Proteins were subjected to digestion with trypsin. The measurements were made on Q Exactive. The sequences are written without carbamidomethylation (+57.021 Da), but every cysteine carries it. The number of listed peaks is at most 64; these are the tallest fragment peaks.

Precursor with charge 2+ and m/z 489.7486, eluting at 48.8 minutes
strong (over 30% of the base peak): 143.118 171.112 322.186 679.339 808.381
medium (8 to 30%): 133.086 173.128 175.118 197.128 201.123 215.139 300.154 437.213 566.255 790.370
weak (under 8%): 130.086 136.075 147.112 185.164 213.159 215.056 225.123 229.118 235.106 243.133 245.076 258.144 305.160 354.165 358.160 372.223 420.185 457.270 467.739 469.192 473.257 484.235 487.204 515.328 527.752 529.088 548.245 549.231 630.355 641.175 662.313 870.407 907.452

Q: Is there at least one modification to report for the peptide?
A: Yes, deamidation on Q3.

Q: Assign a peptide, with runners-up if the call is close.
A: AVQ(+0.98)IEDFR
Confidence in the match: 99%

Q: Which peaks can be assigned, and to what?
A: 322.186 y2, 143.118 a2, 808.381 y6, 679.339 y5, 171.112 b2, 566.255 y4, 175.118 y1, 790.370 y6-H2O, 437.213 y3, 215.139 int(Q(+0.98)I-CO), 300.154 b3, 201.123 int(VQ(+0.98)-CO), 305.160 y2-NH3, 548.245 y4-H2O, 229.118 int(VQ(+0.98)), 243.133 int(Q(+0.98)I), 245.076 int(ED), 420.185 y3-NH3, 907.452 y7, 549.231 y4-NH3, 358.160 int(IED), 662.313 y5-NH3, 487.204 int(Q(+0.98)IED)

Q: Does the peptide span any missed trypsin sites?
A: It has none.

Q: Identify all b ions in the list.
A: b2 and b3.